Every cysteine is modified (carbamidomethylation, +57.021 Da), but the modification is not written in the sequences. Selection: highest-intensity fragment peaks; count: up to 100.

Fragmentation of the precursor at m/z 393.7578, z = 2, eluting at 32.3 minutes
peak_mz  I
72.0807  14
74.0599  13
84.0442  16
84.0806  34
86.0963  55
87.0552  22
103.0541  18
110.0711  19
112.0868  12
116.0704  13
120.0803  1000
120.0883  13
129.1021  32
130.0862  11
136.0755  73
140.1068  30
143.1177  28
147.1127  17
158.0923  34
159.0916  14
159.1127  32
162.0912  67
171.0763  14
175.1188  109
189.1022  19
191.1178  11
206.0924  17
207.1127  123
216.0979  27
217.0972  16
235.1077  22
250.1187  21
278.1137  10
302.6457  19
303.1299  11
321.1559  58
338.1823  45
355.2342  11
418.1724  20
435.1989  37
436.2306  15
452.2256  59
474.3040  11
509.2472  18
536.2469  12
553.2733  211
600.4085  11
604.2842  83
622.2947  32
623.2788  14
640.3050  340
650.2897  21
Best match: SVVAK[Propionyl]VK - less likely, 30%
Neutral mass: 785.501 Da
Fragment ions: 84.08 imm(K-NH3); 159.11 a2; 129.10 y1-H2O; 147.11 y1; 72.08 imm(V); 600.41 y5; 130.09 y1-NH3

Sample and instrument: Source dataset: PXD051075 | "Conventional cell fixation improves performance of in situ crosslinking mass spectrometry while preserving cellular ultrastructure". Organisms in this study: Escherichia coli and Homo sapiens. The sample: strain: A549; material: cells; treatment: no fixation; dose: 1 mM labeling reagent; time: 30 min labeling; medium: Ham's F-12K with 10% FBS. Proteins were digested with trypsin. Which instrument and fragmentation? Orbitrap Eclipse and HCD.